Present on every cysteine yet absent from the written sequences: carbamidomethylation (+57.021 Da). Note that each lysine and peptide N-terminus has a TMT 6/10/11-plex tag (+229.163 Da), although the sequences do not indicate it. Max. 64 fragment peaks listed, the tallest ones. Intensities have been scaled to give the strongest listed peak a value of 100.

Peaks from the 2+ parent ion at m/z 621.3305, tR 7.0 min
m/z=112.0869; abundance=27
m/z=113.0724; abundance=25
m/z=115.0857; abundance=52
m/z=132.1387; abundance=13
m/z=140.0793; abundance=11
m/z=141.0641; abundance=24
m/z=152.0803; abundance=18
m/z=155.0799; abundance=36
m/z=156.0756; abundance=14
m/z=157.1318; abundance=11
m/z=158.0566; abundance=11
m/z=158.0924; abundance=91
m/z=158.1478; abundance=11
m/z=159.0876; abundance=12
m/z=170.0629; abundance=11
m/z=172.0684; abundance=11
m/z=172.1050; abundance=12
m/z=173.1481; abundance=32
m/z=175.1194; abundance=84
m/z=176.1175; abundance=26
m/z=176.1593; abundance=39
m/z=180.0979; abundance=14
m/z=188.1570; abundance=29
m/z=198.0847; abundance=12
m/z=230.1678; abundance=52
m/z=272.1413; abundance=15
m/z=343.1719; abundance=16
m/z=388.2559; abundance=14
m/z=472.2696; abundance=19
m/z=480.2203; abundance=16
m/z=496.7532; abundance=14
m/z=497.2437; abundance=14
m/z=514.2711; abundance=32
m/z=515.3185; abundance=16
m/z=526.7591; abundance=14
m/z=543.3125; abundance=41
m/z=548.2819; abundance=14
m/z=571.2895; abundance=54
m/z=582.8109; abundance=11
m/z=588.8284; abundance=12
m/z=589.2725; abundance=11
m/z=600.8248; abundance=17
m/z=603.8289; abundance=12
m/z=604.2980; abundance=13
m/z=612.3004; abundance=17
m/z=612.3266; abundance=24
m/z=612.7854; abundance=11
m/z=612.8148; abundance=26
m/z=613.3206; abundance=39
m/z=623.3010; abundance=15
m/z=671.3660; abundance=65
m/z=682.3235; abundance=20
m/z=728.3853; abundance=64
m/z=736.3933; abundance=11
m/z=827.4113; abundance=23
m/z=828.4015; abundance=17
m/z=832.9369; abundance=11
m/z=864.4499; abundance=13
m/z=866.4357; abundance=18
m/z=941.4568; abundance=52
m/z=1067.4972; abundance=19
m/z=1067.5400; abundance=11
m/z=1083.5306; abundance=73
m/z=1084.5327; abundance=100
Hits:
* ANGAQGPGAGGR	0.99
PTMs: only the fixed ones; Calculated monoisotopic mass: 1240.6475 Da; Matched intensity: 44%; From protein: J domain-containing protein (HaLaN_21461, A0A699ZYG8); Observed mass: 1240.646 Da; Residues the ladder does not order: P7-G11
Labelled peaks: 112.0869 (Imm-R-17); 158.0924 (y1-17); 175.1194 (y1); 230.1678 (cleaved tag); 343.1719 (y4-17); 472.2696 (b3); 497.2437 (y6-17); 514.2711 (y6); 543.3125 (b4); 571.2895 (y7); 612.3266 (p-18^2); 612.8148 (p-17^2); 671.3660 (b5); 682.3235 (y8-17); 728.3853 (b6); 827.4113 (y10); 864.4499 (b8-18); 941.4568 (y11); 1067.5400 (b11)

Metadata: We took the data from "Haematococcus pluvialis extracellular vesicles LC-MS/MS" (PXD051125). The study profiles the proteins of extracellular vesicles isolated from the culture medium of the microalga Haematococcus pluvialis at three growth stages (green vegetative motile, green nonmotile, red nonmotile cyst), grown under high light and sodium acetate stress. Two biological replicates per stage were TMT-labelled, pooled, and fractionated by HPLC before LC-MS/MS. Cleaved with trypsin.